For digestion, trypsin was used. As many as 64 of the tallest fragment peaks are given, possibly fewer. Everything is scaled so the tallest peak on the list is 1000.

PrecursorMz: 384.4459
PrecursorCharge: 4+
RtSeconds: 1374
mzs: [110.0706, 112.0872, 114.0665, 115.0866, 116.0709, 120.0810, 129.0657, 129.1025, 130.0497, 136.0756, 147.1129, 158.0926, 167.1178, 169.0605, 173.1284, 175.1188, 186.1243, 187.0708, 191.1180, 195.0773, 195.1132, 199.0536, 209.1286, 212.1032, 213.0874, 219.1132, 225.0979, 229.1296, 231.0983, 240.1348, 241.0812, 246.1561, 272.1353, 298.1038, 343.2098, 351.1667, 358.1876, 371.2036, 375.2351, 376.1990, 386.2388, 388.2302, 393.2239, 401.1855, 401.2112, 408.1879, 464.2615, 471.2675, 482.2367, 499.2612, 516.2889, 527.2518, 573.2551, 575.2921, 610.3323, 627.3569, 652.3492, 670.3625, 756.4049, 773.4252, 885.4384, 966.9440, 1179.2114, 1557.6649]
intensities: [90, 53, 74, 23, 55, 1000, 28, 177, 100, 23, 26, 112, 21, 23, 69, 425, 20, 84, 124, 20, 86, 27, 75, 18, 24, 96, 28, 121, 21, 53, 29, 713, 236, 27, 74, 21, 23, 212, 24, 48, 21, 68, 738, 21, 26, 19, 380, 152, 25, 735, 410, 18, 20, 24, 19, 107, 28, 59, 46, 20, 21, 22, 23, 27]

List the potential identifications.
RDVQKEEGEAFAR
Estimated probability: 99%

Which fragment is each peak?
112.0872 imm. R-17 | 120.0810 imm. F | 158.0926 y1-17 | 169.0605 internal-EG-18 | 175.1188 y1 | 187.0708 internal-EG | 191.1180 internal-AF-28 | 219.1132 internal-AF | 229.1296 y2-17 | 246.1561 y2 | 272.1353 b2 | 343.2098 a3 | 371.2036 b3 | 376.1990 y3-17 | 393.2239 y3 | 464.2615 y4 | 471.2675 a4 | 482.2367 b4-17 | 499.2612 b4 | 527.2518 b9-18^2+ | 575.2921 y5-18 | 610.3323 b5-17 | 627.3569 b5 | 756.4049 b6 | 885.4384 b7

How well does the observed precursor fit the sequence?
With a calculated m/z of 384.4457, the error comes to +0.6 ppm.